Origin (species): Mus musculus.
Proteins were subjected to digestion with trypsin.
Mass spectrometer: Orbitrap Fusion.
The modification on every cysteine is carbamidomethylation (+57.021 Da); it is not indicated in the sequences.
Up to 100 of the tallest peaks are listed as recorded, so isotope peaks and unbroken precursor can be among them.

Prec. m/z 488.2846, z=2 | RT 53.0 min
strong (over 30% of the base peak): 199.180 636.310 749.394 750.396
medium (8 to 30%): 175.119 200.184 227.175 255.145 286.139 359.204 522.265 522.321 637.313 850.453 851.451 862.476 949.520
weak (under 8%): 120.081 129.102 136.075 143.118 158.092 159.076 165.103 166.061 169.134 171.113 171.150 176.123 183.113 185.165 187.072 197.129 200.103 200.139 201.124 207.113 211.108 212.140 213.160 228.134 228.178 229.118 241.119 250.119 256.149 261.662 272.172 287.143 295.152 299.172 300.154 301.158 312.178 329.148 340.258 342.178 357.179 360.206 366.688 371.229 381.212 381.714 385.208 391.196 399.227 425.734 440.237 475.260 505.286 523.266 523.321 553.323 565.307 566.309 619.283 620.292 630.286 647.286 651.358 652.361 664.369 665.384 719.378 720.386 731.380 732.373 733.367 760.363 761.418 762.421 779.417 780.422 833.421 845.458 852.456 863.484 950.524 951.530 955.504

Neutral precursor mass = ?
Evaluating 2 × (m/z − 1.00728) gives 974.555 Da.

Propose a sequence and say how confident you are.
LILNYSPR
ID confidence: very high, 99%
Alternative assignments: none found

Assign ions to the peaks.
m/z 136.075: Imm-Y
m/z 158.092: y1-NH3
m/z 175.119: y1
m/z 176.123: y1 isotope
m/z 199.180: a2
m/z 200.139: LN-CO internal
m/z 200.184: a2 isotope
m/z 227.175: b2
m/z 228.134: LN internal
m/z 228.178: b2 isotope
m/z 255.145: y2-NH3
m/z 256.149: y2-NH3 isotope
m/z 272.172: y2
m/z 340.258: b3
m/z 342.178: y3-NH3
m/z 359.204: y3
m/z 360.206: y3 isotope
m/z 366.688: y6-NH3 2+
m/z 391.196: LNY internal
m/z 522.265: y4
m/z 523.266: y4 isotope
m/z 619.283: y5-NH3
m/z 636.310: y5
m/z 637.313: y5 isotope
m/z 731.380: y6-H2O
m/z 732.373: y6-NH3
m/z 749.394: y6
m/z 750.396: y6 isotope
m/z 845.458: y7-NH3
m/z 862.476: y7
m/z 863.484: y7 isotope

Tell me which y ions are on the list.
y1, y2, y3, y4, y5, y6 and y7.

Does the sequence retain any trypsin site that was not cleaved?
None present.

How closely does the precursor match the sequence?
The theoretical m/z is 488.2847, which gives an error of -0.3 ppm.